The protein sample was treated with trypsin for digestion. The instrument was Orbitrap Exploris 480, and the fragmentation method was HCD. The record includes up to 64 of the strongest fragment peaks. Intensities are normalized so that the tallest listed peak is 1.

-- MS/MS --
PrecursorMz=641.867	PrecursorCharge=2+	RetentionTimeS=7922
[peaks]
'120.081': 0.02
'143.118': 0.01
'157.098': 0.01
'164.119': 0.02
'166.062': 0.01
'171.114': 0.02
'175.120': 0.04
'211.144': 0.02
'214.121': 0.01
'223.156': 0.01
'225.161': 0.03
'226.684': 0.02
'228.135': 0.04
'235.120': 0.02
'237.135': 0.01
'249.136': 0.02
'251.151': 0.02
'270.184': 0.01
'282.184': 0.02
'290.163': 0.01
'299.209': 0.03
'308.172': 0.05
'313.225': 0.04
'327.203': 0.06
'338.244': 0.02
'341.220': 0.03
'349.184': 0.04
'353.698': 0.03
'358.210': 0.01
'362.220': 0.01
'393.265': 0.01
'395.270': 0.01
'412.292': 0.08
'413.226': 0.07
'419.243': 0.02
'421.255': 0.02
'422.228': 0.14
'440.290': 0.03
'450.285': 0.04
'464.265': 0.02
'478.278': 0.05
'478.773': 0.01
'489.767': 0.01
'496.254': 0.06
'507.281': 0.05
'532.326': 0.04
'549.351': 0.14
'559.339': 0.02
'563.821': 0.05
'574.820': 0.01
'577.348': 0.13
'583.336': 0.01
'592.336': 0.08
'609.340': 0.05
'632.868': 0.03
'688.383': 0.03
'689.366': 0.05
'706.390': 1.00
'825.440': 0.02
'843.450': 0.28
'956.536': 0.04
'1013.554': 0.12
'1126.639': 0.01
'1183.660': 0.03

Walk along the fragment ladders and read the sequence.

The 2+ precursor ion, m/z 641.867, has neutral mass 1281.719 Da.

The y ions, taken from the C-terminus, build up from water plus a proton (19.018):
y1 175.120: +156.102 = R
y3 349.184: +174.064 = tentatively S + S
y4 496.254: +147.070 = F
y5 609.340: +113.086 = L/I
y6 706.390: +97.050 = P
y7 843.450: +137.060 = H
y8 956.536: +113.086 = L/I
y9 1013.554: +57.018 = G
y10 1126.639: +113.085 = L/I
y11 1183.660: +57.021 = G
Last y ion to MH+: 99.07 = V

b-ion series, N-terminus onward, starting at 1.007 (a proton):
b 157.098: +156.091 = a mass that would fit R, or G + V
b 270.184: +113.086 = L/I
b 327.203: +57.019 = G
b 440.290: +113.087 = L/I
b 577.348: +137.058 = H

Reading, N- to C-terminus: VGLGLHPLF{174.064}R (unresolved stretches are given as masses). Any L could be I.

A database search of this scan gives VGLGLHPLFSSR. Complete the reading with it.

SS accounts for the 174.064 gap (calc. 174.064).
Calculated mass 1281.719 Da; observed 1281.719 Da.

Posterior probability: 99%
Peak annotations:
- immonium F, 120.081
- int(GL-CO), 143.118
- b2, 157.098
- int(GL), 171.114
- y1, 175.120
- int(PL), 211.144
- int(LH-CO), 223.156
- int(GLG), 228.135
- int(HP), 235.120
- int(LH), 251.151
- b3, 270.184
- a4, 299.209
- int(GLH), 308.172
- b4, 327.203
- int(GLGL), 341.220
- y3, 349.184
- y6++, 353.698
- a5, 412.292
- y7-H2O++, 413.226
- int(LGLH), 421.255
- y7++, 422.228
- b5, 440.290
- y8++, 478.773
- y4, 496.254
- y9++, 507.281
- a6, 549.351
- b6-H2O, 559.339
- y10++, 563.821
- b6, 577.348
- y11-H2O++, 583.336
- y11++, 592.336
- y5, 609.340
- p-H2O++, 632.868
- y6-H2O, 688.383
- y6-NH3, 689.366
- y6, 706.390
- y7-H2O, 825.440
- y7, 843.450
- y8, 956.536
- y9, 1013.554
- y10, 1126.639
- y11, 1183.660